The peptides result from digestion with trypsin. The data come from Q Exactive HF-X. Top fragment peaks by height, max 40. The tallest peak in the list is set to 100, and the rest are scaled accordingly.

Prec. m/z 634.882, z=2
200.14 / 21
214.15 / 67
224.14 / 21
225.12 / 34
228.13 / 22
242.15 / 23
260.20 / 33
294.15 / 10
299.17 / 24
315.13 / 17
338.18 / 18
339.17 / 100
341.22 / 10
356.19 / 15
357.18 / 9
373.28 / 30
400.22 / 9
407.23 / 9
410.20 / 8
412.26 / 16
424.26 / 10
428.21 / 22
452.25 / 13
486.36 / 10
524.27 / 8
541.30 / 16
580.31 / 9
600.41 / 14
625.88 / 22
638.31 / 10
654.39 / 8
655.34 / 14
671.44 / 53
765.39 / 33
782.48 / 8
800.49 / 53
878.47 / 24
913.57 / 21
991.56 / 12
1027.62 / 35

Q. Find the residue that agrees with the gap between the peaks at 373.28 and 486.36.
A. Subtraction gives 113.08, which matches the residue mass of leucine or isoleucine (L/I) (113.08).

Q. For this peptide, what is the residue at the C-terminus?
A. Lysine [K].

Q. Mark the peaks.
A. 260.20 = y2 +LK, 373.28 = y3 +L, 486.36 = y4 +I, 600.41 = y5 +N, 671.44 = y6 +A, 800.49 = y7 +E, 913.57 = y8 +L, 1027.62 = y9 +N, 242.15 = b2 +QL, 356.19 = b3 +N, 782.48 = y7-H2O, 224.14 = b2-H2O, 225.12 = b2-NH3, 338.18 = b3-H2O, 339.17 = b3-NH3, 452.25 = b4-NH3, 580.31 = b5-H2O, 765.39 = b7-H2O, 878.47 = b8-H2O, 991.56 = b9-H2O, 625.88 = prec-H2O(2+), 299.17 = int ANI, 315.13 = int EAN, 341.22 = int LNL

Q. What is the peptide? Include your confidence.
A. QLNLEANILLK (confidence 99%)

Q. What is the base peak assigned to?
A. It is b3-NH3 at m/z 339.17: the first 3 residues (QLN), charge 1+ after loss of ammonia.